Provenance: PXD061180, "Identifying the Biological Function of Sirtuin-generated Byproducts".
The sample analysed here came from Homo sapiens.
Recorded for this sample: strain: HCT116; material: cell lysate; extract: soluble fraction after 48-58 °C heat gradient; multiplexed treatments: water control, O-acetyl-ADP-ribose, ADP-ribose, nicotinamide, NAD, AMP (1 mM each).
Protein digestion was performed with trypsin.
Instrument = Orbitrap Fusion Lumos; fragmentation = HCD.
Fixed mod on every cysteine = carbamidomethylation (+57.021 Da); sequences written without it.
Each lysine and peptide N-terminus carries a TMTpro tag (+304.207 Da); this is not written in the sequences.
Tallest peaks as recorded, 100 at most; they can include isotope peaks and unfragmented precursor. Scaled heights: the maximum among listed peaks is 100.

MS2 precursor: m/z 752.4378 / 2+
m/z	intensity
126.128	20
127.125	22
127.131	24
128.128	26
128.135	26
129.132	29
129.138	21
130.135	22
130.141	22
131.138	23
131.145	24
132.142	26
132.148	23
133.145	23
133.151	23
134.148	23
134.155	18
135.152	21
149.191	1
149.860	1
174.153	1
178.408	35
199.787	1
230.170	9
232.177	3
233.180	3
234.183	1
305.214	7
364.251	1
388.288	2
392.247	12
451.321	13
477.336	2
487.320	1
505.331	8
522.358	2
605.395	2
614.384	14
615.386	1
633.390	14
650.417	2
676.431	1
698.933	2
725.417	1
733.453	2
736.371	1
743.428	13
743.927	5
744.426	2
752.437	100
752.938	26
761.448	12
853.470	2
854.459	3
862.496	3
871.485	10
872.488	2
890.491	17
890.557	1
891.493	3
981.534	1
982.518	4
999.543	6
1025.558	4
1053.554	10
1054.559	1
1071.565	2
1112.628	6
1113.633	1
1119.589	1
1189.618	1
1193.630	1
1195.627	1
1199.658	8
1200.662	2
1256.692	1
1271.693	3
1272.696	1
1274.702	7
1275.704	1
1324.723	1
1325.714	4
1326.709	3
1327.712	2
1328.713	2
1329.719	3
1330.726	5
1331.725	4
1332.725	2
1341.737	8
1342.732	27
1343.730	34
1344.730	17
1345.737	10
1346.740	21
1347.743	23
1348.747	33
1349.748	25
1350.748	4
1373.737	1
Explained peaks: reporter (126.128) | reporter (127.125) | reporter (127.131) | reporter (128.128) | reporter (128.135) | reporter (129.132) | reporter (129.138) | reporter (130.135) | reporter (130.141) | reporter (131.138) | reporter (131.145) | reporter (132.142) | reporter (132.148) | reporter (133.145) | reporter (133.151) | reporter (134.148) | reporter (134.155) | reporter (135.152) | whole tag (305.214) | a1 (364.251) | b1 (392.247) | y1 (451.321) | a2 (477.336) | b2-H2O (487.320) | b2 (505.331) | a3 (605.395) | y2 (614.384) | y2 M+1 (615.386) | b3 (633.390) | y3-H2O (725.417) | a4 (733.453) | y3 (743.428) | y3 M+1 (744.426) | p^2+ (752.437) | p^2+ M+1 (752.938) | b4 (761.448) | y4-H2O (853.470) | y4-NH3 (854.459) | a5 (862.496) | y4 (871.485) | y4 M+1 (872.488) | b5 (890.491) | b5 M+1 (891.493) | y5-H2O (981.534) | y5-NH3 (982.518) | y5 (999.543) | a6 (1025.558) | b6 (1053.554) | b6 M+1 (1054.559) | y6 (1112.628) | y6 M+1 (1113.633)
Leading candidate: SLQQEYK (99%)
Formula: C55[13C]14H112N12[15N]4O20; Explained intensity: 69%; Backbone bonds with an ion: 6 of 6; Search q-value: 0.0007; From protein: Focal adhesion kinase 1 (PTK2, Q05397); Location: 1011-1017; Species: Homo sapiens; Residues whose order the peaks leave open: none